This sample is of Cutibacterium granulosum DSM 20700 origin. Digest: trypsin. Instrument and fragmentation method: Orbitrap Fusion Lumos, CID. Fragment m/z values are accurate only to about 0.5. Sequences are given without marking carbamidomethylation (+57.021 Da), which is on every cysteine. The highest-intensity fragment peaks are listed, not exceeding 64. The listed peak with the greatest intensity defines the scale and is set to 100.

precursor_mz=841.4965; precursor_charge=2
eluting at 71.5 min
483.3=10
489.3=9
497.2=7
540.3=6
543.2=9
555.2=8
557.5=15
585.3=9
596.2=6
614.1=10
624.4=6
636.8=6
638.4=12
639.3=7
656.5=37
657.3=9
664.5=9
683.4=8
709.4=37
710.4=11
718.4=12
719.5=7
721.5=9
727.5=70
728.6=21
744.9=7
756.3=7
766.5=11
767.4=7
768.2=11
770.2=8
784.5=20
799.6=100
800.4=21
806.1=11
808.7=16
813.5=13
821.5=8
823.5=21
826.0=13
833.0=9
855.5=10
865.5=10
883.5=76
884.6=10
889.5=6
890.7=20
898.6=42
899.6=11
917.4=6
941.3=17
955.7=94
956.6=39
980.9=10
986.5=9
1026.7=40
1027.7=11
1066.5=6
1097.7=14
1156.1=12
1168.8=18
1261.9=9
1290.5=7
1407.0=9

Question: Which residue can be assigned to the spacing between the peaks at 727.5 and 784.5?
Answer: A gap of 57.0 fits glycine (G), residue mass 57.0.

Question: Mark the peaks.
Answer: [(585.3, "b6+ or y12++"), (638.4, "b7-H2O+"), (639.3, "b7-H2O+ 13C"), (656.5, "b7+"), (657.3, "b7+ 13C"), (709.4, "b8-H2O+"), (710.4, "b8-H2O+ 13C"), (727.5, "b8+"), (728.6, "b8+ 13C"), (766.5, "b9-H2O+"), (767.4, "b9-H2O+ 13C"), (784.5, "b9+"), (799.6, "y7+"), (800.4, "y7+ 13C"), (855.5, "a10+"), (865.5, "b10-H2O+"), (883.5, "b10+"), (884.6, "b10+ 13C"), (898.6, "y8+"), (899.6, "y8+ 13C"), (955.7, "y9+"), (956.6, "y9+ 13C"), (1026.7, "y10+"), (1027.7, "y10+ 13C"), (1097.7, "y11+"), (1168.8, "y12+"), (1407.0, "b15+")]

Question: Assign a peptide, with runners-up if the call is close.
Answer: TALDLAAAGVPTLLVTR (99%)

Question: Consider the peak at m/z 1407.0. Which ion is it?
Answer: The ion b15+ accounts for m/z 1407.0: the first 15 residues (TALDLAAAGVPTLLV), charge 1+.

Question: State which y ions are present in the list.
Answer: y7, y8, y9, y10, y11 and y12.